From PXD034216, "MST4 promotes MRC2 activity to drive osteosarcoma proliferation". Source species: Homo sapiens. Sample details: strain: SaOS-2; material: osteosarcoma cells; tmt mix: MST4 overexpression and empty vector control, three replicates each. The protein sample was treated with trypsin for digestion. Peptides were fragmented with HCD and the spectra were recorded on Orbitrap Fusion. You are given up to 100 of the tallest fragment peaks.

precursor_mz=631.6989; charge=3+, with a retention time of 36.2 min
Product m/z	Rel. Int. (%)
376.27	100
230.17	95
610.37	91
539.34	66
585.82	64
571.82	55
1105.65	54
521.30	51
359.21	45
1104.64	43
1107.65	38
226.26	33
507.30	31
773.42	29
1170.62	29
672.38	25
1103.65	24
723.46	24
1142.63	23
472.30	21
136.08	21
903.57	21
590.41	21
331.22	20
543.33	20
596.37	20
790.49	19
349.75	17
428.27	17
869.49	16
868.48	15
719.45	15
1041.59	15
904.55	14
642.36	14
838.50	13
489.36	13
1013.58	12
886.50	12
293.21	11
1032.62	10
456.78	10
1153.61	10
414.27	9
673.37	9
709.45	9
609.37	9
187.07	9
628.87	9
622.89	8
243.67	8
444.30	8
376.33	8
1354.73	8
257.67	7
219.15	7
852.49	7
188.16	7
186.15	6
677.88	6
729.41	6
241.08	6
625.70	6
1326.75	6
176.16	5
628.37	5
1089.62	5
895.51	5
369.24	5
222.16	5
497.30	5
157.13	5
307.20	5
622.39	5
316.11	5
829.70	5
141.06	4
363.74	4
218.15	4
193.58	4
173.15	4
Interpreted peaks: y1 = 376.27, y2 = 539.34, y3 = 610.37, y4 = 723.46, y5 = 852.49, b2^2 = 257.67, b3^2 = 307.20, b4^2 = 363.74, b5^2 = 428.27, b6^2 = 456.78, b7 = 1041.59, b7^2 = 521.30, b8 = 1170.62, b8^2 = 585.82, b9^2 = 642.36, b10 = 1354.73, b10^2 = 677.88, b2-NH3 = 497.30, b3-NH3 = 596.37, b4-NH3 = 709.45, b5-NH3 = 838.50, b6-NH3 = 895.51, b8-NH3 = 1153.61, a8 = 1142.63, a10 = 1326.75, precursor-H2O^3 = 625.70, int. EGE = 316.11, imm(Y) = 136.08, intact tag = 230.17
Peptide call: [TMT6plex]-RQVLEGEEIAYK[TMT6plex] (prob. 0.99)
Mass error: -1.3 ppm; Cleavages seen: 10 of 11; Measured neutral mass: 1892.075 Da; Order taken from the database: R1-Q2